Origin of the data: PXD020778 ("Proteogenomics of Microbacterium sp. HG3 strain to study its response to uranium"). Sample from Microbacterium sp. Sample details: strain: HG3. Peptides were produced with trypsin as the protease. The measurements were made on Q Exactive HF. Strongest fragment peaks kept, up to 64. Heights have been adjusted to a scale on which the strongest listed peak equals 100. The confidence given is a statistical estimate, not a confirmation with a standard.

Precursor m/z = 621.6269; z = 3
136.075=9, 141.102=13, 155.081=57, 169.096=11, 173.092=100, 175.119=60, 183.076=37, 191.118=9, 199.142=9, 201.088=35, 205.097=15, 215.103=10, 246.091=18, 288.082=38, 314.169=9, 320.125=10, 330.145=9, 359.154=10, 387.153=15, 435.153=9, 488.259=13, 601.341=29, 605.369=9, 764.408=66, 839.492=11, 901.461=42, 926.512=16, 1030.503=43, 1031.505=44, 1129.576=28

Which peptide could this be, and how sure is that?
EAFGDDVVEHYLNQAR
Assignment confidence: 0.99

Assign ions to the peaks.
imm(Y) (136.08), a2 (173.09), y1 (175.12), b2-H2O (183.08), VV internal (199.14), b2 (201.09), FG internal (205.10), DV internal (215.10), GDD internal (288.08), DVV internal (314.17), FGD internal (320.13), b3-H2O (330.15), GDDV internal (387.15), FGDD internal (435.15), y4 (488.26), y5 (601.34), y6 (764.41), y7 (901.46), y8 (1030.50), y8 isotope (1031.51), y9 (1129.58)

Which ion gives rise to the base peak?
m/z 173.092 represents a2, namely the first 2 residues (EA), charge 1+, minus CO.

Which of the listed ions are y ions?
y1, y4, y5, y6, y7, y8 and y9.

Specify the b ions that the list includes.
b2.

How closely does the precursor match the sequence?
We calculate m/z 621.6271, so the error is -0.3 ppm.